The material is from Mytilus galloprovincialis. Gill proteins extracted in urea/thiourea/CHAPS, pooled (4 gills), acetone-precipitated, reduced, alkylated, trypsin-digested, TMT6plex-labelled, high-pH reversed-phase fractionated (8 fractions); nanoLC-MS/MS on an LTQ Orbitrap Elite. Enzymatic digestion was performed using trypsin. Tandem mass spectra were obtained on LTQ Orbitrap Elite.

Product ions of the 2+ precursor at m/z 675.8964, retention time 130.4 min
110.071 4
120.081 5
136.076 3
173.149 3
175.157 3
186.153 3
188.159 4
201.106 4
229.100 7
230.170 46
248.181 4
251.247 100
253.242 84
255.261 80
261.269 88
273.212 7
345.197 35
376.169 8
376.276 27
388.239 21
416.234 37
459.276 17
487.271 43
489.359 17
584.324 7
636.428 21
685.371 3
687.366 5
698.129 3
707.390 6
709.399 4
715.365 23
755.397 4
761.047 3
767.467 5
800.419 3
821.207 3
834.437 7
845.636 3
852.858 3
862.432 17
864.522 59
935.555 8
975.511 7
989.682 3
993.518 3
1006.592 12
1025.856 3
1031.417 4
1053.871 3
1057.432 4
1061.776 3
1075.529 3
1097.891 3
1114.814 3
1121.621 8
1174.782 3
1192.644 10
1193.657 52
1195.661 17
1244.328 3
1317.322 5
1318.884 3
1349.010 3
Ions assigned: y1 = 376.276, y2 = 489.359, y3 = 636.428, y4 = 767.467, y5 = 864.522, y6 = 935.555, y7 = 1006.592, b1 = 345.197, b2 = 416.234, b3 = 487.271, b4 = 584.324, b5 = 715.365, b6 = 862.432, b7 = 975.511, a2 = 388.239, a3 = 459.276, a5 = 687.366, a6 = 834.437, internal PMF = 376.169, imm F = 120.081, tag ion = 230.170
Proposed peptide: (+229.16)-DAAPMFLK(+229.16) (secure)
Precursor error: -0.0 ppm | Observed mass: 1349.778 Da | Residues the ladder does not order: none